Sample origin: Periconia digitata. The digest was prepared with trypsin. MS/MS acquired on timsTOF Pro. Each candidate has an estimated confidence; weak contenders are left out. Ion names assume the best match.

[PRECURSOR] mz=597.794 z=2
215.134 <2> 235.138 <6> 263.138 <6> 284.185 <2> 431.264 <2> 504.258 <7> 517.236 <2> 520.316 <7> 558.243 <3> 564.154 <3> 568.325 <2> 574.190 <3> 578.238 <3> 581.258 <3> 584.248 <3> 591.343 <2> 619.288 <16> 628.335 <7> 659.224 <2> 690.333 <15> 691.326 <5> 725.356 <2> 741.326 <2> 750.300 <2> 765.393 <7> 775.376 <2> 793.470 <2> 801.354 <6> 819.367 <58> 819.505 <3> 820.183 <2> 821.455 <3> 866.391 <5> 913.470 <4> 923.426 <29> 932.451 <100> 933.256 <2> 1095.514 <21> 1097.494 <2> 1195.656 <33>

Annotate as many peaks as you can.
  263.138 b2
  504.258 y4
  619.288 y5
  690.333 y6
  691.326 b6
  801.354 y7-H2O
  819.367 y7
  932.451 y8
  1095.514 y9

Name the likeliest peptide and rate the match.
  VYIEADEEVK	99%
Apparently also in the isolation window: GLIFHGPVGNGK (2+, m/z 598.33): b4 431.264, b5 568.325, y7 628.335, y8 765.393